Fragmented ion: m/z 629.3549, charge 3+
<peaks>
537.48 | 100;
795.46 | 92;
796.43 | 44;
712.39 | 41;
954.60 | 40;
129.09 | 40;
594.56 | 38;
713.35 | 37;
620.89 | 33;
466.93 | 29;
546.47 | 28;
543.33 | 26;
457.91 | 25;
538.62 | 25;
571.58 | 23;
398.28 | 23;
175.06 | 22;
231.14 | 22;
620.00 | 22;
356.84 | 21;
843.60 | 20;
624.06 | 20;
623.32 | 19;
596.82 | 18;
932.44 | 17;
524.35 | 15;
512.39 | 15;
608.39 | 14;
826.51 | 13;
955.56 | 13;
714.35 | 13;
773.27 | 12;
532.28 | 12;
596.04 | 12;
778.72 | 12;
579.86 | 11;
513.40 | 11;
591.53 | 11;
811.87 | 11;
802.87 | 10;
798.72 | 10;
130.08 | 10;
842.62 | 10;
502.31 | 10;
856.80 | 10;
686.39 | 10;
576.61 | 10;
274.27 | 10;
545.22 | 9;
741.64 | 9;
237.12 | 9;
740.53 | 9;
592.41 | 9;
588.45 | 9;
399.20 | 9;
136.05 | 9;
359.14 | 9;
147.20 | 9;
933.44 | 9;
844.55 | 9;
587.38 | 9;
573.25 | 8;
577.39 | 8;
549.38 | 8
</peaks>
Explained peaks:
- a1, 129.09
- y1, 175.06
- y6++, 398.28
- y3, 399.20
- y7++, 466.93
- y4, 512.39
- b10-H2O++, 537.48
- b10++, 546.47
- y9++, 587.38
- b11++, 594.56
- y6, 795.46
- y6 iso1, 796.43
- b8, 826.51
- y7, 932.44
- y7 iso1, 933.44
- b9, 954.60
- b9 iso1, 955.56
Call: RITAAEALKHPWISHR
Reliability: almost certain, 99%
Theoretical neutral mass: 1885.0435 Da
Mass error: -0.3 ppm
Intensity explained: 44%
Protein: Calcium/calmodulin-dependent protein kinase type II subunit alpha (Camk2a, P11798)
Protein positions: 259-274
Species: Mus musculus
Stretches of unproven order: R1-A7, S14-H15

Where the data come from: Sampled organism(s): Mus musculus. The proteins were cleaved with trypsin. MS instrument: Orbitrap Fusion ETD | fragmentation: HCD. Fragment masses are of low resolution, good to about 0.5 m/z.